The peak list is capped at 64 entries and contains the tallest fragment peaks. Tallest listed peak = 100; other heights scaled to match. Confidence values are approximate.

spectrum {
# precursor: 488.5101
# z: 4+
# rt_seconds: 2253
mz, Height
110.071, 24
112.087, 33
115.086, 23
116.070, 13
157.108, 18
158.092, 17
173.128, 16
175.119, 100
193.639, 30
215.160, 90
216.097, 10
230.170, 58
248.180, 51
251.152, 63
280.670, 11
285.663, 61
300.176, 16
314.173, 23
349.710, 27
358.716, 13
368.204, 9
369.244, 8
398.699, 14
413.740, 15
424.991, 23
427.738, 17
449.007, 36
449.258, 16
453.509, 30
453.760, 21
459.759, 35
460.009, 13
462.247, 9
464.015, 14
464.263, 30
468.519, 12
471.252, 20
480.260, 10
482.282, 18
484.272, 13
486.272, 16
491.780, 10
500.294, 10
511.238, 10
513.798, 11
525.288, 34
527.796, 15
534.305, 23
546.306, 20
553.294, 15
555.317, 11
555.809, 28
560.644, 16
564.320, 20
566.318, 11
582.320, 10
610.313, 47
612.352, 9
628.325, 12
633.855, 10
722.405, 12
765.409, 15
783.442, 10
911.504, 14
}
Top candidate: [TMT6plex]-RDS[Phospho]GVGASLTRPNRR
P(correct): 95%
PTMs: a TMT 6/10/11-plex tag on the N-terminus and phosphorylation on S3
Formula: C73[13C]4H137N29[15N]O27P
Bonds covered: 6 of 14
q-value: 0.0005
Protein's organism: Homo sapiens
Neutral mass: 1950.011 Da
Order not shown by the fragments: S3-V5, G6-A7, S8-T10, R11-R14
Labelled peaks:
m/z 112.087: imm R-NH3
m/z 157.108: y1-H2O
m/z 158.092: y1-NH3
m/z 175.119: y1
m/z 193.639: b1++
m/z 216.097: GAS internal
m/z 230.170: tag ion
m/z 251.152: b2++
m/z 285.663: b3-H3PO4++
m/z 314.173: b4-H3PO4++
m/z 349.710: y5++
m/z 368.204: RPN internal
m/z 427.738: b7-H3PO4++
m/z 464.015: prec-H3PO4++++
m/z 464.263: prec-H3PO4++++ isotope
m/z 471.252: b8-H3PO4++
m/z 484.272: b2-NH3
m/z 491.780: y8-NH3++
m/z 500.294: y8++
m/z 511.238: b8-H2O++
m/z 525.288: y4-NH3
m/z 527.796: b9-H3PO4++
m/z 555.317: y10-H2O++
m/z 555.809: y10-NH3++
m/z 564.320: y10++
m/z 633.855: y12-NH3++

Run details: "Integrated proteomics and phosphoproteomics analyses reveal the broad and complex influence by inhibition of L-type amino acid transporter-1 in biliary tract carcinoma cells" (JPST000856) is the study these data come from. Biological source: Homo sapiens. Cleavage enzyme: trypsin. The spectra were recorded on Q Exactive.